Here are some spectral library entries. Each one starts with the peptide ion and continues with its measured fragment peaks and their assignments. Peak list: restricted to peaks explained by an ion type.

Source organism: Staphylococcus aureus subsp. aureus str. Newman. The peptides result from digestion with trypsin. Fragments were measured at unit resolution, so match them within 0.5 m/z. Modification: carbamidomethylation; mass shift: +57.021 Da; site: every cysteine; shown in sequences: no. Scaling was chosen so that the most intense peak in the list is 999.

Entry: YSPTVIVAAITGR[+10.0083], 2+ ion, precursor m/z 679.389
343.3	72	y3
456.4	118	y4
527.4	176	y5
530.2	181	b5-H2O
548.3	129	b5
554.3	999	y11^2
598.4	247	y6
643.4	86	b6-H2O
661.5	318	b6
670.2	536	precursor-H2O^2
697.4	223	y7
760.4	108	b7
810.6	692	y8
831.5	118	b8
902.6	90	b9
909.6	107	y9
1015.6	71	b10
1107.8	123	y11
How sure: secure

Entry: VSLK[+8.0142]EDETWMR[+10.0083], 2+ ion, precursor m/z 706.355
502.3	32	y3
547.5	45	b5-H2O
556.7	140	y8^2
565.4	55	b5
603.3	83	y4
613.4	179	y9^2
656.7	189	y10^2
680.4	62	b6
697.1	999	precursor-H2O^2
732.4	101	y5
809.6	31	b7
847.4	175	y6
976.5	384	y7
1112.6	62	y8
How sure: secure

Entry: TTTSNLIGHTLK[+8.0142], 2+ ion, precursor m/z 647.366
369.2	88	y3
487.2	51	b5-H2O
489.4	58	y4-NH3
495.8	66	y9^2
506.3	67	y4
537.4	192	y10-H2O^2
546.3	296	y10^2 or y5-NH3
563.4	363	y5
638.2	999	precursor-H2O^2
676.5	325	y6
731.6	47	b7
789.7	77	y7
903.6	103	y8
925.5	392	b9
990.6	144	y9
1026.7	45	b10
1091.7	146	y10
1092.7	47	y10 iso1
1121.7	74	b11-H2O
1139.8	73	b11
How sure: secure

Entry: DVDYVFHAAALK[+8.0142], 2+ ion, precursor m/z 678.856
330.1	192	b3
465.3	101	a4
493.2	192	b4
514.3	283	y9^2
571.8	544	y10^2
592.3	149	b5
618.5	237	y6
670.0	227	precursor-H2O^2
765.5	999	y7
864.6	477	y8
1018.5	120	b9
1027.7	138	y9
1089.6	170	b10
1142.6	265	y10
1202.7	166	b11
How sure: secure